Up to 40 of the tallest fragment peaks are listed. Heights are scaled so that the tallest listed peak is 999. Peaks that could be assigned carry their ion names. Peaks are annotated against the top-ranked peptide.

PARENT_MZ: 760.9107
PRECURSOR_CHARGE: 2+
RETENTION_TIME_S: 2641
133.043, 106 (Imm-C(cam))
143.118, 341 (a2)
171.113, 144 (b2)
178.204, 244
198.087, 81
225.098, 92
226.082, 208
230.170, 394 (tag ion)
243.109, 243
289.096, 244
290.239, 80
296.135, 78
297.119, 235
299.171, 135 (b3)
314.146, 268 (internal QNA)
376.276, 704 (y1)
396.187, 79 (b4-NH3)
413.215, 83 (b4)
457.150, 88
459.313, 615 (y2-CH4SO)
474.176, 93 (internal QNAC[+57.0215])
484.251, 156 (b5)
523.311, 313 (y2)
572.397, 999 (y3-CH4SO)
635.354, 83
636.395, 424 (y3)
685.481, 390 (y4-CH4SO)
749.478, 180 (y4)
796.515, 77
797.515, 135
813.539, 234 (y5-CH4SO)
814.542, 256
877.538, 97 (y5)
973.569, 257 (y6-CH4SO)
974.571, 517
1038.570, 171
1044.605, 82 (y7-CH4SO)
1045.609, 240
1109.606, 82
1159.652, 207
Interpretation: AVQNAC[+57.0215]QILM[+15.9949]K[+229.1629]
P(correct): 99%
Modified residues: carbamidomethylation on C6, oxidation on M10 and a TMT 6/10/11-plex tag on K11; Elemental formula: C61[13C]4H114N17[15N]O19S2; Monoisotopic mass: 1519.8054 Da; Error: +1.0 ppm; Intensity explained: 64%; Cleavages seen: 9 of 10; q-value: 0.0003; Protein match: Aldehyde oxidase 3 (Aox3, G3X982); Protein positions: 1094-1104; Protein's organism: Mus musculus; Measured neutral mass: 1519.807 Da; Order not fixed by the main ion series: A1-V2

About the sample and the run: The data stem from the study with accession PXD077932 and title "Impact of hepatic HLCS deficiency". Sample source (organism): Mus musculus. Experimental condition: run type: fraction series; material: liver; genotype: Hlcs floxed; time: 24 h fasted; tmt mix: eGFP-injected control and iCre-injected Hlcs liver knockout; fraction: 13. Proteolysis: trypsin. Setup: Orbitrap Fusion Lumos, HCD.